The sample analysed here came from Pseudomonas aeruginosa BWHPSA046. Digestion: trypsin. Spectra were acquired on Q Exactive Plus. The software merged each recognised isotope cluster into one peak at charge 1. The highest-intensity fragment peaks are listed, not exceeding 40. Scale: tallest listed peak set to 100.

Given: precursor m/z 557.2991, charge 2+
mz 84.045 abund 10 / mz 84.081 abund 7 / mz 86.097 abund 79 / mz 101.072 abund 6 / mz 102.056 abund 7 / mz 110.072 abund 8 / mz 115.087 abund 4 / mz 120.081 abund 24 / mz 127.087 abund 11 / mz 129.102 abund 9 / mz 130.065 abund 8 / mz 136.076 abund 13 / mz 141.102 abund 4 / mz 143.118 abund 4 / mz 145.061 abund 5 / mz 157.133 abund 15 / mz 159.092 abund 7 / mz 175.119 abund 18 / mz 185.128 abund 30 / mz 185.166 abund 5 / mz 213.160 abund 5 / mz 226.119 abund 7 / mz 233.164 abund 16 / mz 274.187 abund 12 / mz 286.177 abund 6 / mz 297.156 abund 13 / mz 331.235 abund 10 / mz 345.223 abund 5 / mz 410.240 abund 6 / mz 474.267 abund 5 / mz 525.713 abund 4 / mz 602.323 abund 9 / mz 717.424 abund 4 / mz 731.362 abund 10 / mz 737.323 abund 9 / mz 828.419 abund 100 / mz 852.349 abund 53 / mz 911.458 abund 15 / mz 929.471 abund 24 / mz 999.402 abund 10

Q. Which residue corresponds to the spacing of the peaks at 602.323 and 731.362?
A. Subtraction gives 129.039, which matches the residue mass of glutamate (E) (129.043).

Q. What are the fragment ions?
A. y7 828.419; immonium L/I 86.097; b2 185.128; y8 929.471; y1 175.119; y8-H2O 911.458; a2 157.133; immonium E-H2O 84.045; y6 731.362; y5 602.323; immonium E 102.056; b3 286.177; immonium Q 101.072; y3 345.223; y4 474.267

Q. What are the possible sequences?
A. LATPEQELGR
Posterior probability: 99%

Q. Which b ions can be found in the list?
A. b2 and b3.

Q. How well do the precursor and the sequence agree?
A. Against the calculated m/z of 557.2986, the error is +1.0 ppm.